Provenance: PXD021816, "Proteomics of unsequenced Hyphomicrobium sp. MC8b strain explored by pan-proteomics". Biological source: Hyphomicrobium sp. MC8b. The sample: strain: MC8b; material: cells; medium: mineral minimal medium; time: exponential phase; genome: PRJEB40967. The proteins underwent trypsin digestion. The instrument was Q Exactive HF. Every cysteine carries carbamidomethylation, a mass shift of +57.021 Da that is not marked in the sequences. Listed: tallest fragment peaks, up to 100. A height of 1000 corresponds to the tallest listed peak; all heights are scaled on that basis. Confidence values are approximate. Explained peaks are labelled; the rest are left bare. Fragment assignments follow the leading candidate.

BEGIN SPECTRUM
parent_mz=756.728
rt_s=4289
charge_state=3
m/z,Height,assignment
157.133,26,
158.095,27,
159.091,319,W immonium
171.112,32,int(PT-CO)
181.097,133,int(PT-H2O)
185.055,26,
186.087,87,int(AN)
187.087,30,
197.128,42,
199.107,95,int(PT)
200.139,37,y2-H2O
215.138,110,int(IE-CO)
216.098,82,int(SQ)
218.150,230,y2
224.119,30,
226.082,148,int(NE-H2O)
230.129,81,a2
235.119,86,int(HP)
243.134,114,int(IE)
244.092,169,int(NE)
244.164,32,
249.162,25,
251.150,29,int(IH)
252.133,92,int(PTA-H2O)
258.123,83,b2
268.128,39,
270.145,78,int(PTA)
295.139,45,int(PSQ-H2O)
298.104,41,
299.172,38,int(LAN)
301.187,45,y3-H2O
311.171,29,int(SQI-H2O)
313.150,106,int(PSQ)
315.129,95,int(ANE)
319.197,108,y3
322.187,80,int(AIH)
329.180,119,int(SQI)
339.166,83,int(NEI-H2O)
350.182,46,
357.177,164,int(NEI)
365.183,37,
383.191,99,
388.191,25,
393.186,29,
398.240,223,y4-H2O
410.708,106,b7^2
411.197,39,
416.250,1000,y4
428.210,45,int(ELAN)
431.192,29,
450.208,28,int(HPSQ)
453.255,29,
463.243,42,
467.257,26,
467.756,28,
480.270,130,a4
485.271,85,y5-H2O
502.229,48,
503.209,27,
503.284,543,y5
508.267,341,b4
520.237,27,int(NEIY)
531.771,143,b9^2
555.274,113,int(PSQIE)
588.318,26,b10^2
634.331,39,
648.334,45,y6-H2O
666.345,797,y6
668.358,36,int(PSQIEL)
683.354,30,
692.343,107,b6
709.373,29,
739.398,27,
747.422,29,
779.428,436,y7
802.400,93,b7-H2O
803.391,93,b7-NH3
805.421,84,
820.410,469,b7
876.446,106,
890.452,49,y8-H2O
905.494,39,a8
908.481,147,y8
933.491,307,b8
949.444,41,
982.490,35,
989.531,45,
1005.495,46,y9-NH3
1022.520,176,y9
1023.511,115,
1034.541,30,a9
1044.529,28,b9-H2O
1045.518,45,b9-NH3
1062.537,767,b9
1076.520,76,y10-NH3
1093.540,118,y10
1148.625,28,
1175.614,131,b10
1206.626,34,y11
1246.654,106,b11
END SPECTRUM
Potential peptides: {"WAIHPSQIELANEIYSPTAK": 0.99}
Formula: C104H158N26O31
Theoretical neutral mass: 2267.1586 Da
Intensity explained: 87%
Cleavages seen: 15 of 19
Neutral mass: 2267.162 Da
Order taken from the database: W1-A2, I3-H4, P5-S6, A19-K20